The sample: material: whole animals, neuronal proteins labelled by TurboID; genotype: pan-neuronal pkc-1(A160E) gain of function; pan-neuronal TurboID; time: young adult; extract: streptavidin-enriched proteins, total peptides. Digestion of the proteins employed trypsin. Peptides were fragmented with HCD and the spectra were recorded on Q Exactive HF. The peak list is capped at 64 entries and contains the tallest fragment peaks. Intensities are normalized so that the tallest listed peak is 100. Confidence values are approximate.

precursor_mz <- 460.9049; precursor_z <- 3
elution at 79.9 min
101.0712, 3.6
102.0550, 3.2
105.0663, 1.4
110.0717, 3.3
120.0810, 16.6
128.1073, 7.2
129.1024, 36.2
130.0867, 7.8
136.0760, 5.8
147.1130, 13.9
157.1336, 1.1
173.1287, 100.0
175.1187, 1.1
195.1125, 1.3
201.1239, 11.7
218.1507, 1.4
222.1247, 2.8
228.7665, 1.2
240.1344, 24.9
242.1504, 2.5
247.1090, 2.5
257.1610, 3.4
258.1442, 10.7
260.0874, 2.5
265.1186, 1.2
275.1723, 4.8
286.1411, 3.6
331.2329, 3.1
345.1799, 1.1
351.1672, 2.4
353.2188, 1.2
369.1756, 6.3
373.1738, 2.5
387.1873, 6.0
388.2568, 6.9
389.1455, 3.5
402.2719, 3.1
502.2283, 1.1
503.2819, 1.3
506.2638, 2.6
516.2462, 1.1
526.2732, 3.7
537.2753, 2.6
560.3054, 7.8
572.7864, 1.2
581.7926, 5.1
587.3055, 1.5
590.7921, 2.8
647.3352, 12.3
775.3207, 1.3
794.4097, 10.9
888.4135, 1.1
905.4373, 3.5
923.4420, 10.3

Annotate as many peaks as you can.
147.1130: y(1); 275.1723: y(2); 388.2568: y(3); 503.2819: y(4); 560.3054: y(5); 647.3352: y(6); 794.4097: y(7); 923.4420: y(8); 526.2732: y(9)^2; 590.7921: y(10)^2; 201.1239: b(2); 587.3055: b(5); 129.1024: y(1)-H2O; 130.0867: y(1)-NH3; 257.1610: y(2)-H2O; 258.1442: y(2)-NH3; 905.4373: y(8)-H2O; 581.7926: y(10)-H2O^2; 173.1287: a(2); 242.1504: LQ internal; 260.0874: SGD internal; 286.1411: GDL internal; 369.1756: EKE-H2O internal; 373.1738: SGDL internal; 387.1873: EKE internal; 101.0712: imm. Q; 102.0550: imm. E; 120.0810: imm. F

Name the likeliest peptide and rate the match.
1. SIEKEFSGDLQK: 99%